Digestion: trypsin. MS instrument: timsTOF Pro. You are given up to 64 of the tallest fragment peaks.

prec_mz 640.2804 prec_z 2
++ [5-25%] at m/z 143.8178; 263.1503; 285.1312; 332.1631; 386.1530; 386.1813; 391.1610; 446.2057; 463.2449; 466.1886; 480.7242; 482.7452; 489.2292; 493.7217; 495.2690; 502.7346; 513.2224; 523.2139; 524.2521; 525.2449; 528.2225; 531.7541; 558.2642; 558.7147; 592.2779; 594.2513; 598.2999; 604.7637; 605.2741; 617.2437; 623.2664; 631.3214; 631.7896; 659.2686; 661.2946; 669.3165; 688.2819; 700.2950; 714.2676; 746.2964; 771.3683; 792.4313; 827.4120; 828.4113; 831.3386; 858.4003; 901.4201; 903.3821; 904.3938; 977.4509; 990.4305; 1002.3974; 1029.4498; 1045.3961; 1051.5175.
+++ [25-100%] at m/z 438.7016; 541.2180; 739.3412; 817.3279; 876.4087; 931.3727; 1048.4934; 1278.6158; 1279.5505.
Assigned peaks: 592.2779: y5 | 739.3412: y6 +F | 876.4087: y7 +H | 438.7016: y7²⁺ | 977.4509: y8 +T | 489.2292: y8²⁺ | 1048.4934: y9 +A | 604.7637: y10²⁺ +C[+57.0215] | 541.2180: b5 | 688.2819: b6 +F | 817.3279: b7 +E | 931.3727: b8 +N | 466.1886: b8²⁺ | 332.1631: y3-NH3 | 446.2057: y4-NH3 | 858.4003: y7-H2O | 480.7242: y8-NH3²⁺ | 386.1530: b4-H2O | 523.2139: b5-H2O | 1045.3961: b9-NH3 | 558.7147: b10-NH3²⁺ | 513.2224: a5 | 903.3821: a8 | 1279.5505: p | 386.1813: internal-THF | 391.1610: internal-FEN | 528.2225: internal-HFEN
First choice: AC[+57.0215]ATHFENMAK, probability 0.99
Error: -1.8 ppm
Share of listed intensity explained: 59%
Backbone bonds with an ion: 8 of 10
Measured neutral mass: 1278.546 Da
Residues the ladder does not order: M9-K11